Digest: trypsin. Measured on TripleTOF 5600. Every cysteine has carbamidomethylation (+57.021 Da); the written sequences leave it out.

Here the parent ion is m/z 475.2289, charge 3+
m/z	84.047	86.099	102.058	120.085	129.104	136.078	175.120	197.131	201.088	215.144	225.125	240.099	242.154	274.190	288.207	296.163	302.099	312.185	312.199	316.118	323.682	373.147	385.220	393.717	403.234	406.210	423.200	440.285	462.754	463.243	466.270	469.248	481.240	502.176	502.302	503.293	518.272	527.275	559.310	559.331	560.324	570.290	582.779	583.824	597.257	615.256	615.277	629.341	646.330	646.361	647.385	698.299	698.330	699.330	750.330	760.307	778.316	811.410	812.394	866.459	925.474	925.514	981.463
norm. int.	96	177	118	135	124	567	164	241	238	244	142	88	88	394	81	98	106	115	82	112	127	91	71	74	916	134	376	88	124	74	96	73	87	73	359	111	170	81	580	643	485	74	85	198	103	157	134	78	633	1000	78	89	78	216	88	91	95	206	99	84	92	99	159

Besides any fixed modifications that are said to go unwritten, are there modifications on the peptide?
None.

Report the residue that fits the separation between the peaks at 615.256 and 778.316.
The separation is 163.060, consistent with tyrosine (Y) at residue mass 163.063.

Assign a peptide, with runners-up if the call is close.
ELAEDGYSGVEVR [confident, 99%]

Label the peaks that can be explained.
{"86.10": "imm(L/I)", "136.08": "imm(Y)", "175.12": "y1", "201.09": "AE internal", "215.14": "a2", "225.13": "b2-18", "274.19": "y2", "296.16": "b3-18", "302.10": "EDG internal", "316.12": "AED internal", "323.68": "y6^2+", "385.22": "y3-18", "403.23": "y3", "502.30": "y4", "559.31": "y5", "597.26": "b6-18", "615.26": "b6", "629.34": "y6-17", "646.36": "y6", "760.31": "b7-18", "778.32": "b7", "866.46": "y8", "981.46": "y9"}

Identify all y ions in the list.
y1, y2, y3, y4, y5, y6, y8 and y9.